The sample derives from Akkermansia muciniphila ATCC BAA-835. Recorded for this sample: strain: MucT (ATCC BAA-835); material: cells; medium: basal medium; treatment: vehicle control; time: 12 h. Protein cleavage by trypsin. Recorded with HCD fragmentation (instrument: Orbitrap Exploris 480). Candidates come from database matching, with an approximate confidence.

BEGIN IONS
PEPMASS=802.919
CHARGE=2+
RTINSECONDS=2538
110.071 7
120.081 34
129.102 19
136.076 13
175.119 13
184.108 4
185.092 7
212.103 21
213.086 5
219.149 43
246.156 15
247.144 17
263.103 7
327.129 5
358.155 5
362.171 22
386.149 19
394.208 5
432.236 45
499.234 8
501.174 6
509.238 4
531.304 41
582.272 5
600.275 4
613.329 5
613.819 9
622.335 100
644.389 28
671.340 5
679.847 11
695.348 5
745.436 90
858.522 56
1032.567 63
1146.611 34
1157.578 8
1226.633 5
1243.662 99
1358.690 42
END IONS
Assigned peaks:
622.335,y10^2
1243.662,y10
745.436,y6
1032.567,y8
858.522,y7
432.236,y3
219.149,a2
1358.690,y11
531.304,y4
1146.611,y9
120.081,Imm-F
644.389,y5
362.171,b3
212.103,int(PN)
386.149,int(PNC[Propionamide])
247.144,b2
246.156,y2
175.119,y1
679.847,y11^2
613.819,y10-17^2
499.234,int(PNC[Propionamide]L)
185.092,int(DP-28)
263.103,int(FD)
501.174,int(DPNC[Propionamide])
327.129,int(DPN)
671.340,y11-17^2
1226.633,y10-17
213.086,int(DP)
613.329,y10-18^2
184.108,int(PN-28)
Best candidate: VFDPNC[Propionamide]LTIVWAR
Chance of being right: 90%
PTMs: propionamide on C6; Chemical formula: C74H113N19O19S; Theoretical neutral mass: 1603.8181 Da; Matched intensity: 92%; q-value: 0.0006; Organism: Akkermansia muciniphila; Observed mass: 1603.823 Da